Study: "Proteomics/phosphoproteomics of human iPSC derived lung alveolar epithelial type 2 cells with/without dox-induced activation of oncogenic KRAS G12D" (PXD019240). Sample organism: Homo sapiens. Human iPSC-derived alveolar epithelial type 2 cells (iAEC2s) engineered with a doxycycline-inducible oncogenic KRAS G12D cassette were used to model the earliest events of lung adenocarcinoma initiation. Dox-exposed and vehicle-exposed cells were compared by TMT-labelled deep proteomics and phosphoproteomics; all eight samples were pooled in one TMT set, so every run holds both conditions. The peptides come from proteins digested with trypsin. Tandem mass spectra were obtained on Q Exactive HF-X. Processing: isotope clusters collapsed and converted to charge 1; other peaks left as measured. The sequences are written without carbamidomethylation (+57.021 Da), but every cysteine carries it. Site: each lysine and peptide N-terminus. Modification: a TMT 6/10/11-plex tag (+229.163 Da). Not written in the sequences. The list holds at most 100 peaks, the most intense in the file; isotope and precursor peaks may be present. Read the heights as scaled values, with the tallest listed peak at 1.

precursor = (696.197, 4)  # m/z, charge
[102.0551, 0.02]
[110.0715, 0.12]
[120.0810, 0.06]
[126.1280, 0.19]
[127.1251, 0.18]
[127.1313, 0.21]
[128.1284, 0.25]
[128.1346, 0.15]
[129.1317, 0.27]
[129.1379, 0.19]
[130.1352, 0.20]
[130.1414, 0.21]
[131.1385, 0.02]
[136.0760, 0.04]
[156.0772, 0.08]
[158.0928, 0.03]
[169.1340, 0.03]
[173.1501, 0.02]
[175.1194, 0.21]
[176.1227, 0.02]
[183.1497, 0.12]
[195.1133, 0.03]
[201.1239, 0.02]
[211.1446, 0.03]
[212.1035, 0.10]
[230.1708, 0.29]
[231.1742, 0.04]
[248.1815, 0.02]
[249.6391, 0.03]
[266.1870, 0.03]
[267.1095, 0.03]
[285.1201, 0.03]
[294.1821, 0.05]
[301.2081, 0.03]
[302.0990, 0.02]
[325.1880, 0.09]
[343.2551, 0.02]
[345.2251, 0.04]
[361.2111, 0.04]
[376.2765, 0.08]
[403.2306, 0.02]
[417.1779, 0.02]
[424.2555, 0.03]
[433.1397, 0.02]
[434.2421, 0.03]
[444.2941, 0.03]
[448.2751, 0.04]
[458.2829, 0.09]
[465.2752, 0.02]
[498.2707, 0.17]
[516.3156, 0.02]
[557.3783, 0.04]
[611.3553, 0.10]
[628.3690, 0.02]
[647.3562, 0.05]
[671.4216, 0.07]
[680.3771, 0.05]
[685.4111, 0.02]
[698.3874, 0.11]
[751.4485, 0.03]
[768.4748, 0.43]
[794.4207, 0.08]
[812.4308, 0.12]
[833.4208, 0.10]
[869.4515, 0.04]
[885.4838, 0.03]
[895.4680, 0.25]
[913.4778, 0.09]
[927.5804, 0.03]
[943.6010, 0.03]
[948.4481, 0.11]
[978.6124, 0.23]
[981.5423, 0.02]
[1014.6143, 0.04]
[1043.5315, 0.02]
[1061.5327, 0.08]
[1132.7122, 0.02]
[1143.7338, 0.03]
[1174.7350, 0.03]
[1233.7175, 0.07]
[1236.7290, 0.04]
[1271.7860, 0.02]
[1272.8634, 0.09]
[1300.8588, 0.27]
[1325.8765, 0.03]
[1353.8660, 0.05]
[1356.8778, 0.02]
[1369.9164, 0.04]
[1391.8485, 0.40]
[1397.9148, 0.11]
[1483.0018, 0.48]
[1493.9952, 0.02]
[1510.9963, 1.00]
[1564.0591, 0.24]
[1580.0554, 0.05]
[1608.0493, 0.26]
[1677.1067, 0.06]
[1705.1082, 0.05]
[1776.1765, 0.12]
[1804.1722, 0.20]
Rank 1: IKENKPLPPVPIPNLVGIR (confidence 0.99)
PTMs: only the fixed ones
Formula: C122[13C]12H228N29[15N]3O30
Calculated mass: 2780.7613 Da
Bonds covered: 14 of 18
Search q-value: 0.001
Protein match: Mannosyl-oligosaccharide 1,2-alpha-mannosidase IB (MAN1A2, O60476)
Protein positions: 150-168
Protein's organism: Homo sapiens
Precursor neutral mass: 2780.759 Da
Order taken from the database: K2-N4, P11-I12, G17-I18
Labelled peaks:
175.1194	y_1
345.2251	y_3
444.2941	y_4
557.3783	y_5
671.4216	y_6
768.4748	y_7
978.6124	y_9
1174.7350	y_11
1271.7860	y_12
343.2551	b_1
943.6010	b_4
1300.8588	b_5
1397.9148	b_6
1510.9963	b_7
1608.0493	b_8
1705.1082	b_9
1804.1722	b_10
158.0928	y_1-NH3
751.4485	y_7-NH3
1272.8634	a_5
1369.9164	a_6
1483.0018	a_7
1580.0554	a_8
1677.1067	a_9
1776.1765	a_10
294.1821	internal PPV
325.1880	internal IPN
424.2555	internal PNLV
102.0551	immonium E
230.1708	intact tag
126.1280	reporter ion
127.1251	reporter ion
127.1313	reporter ion
128.1284	reporter ion
128.1346	reporter ion
129.1317	reporter ion
129.1379	reporter ion
130.1352	reporter ion
130.1414	reporter ion
131.1385	reporter ion
176.1227	y_1 isotope
231.1742	intact tag isotope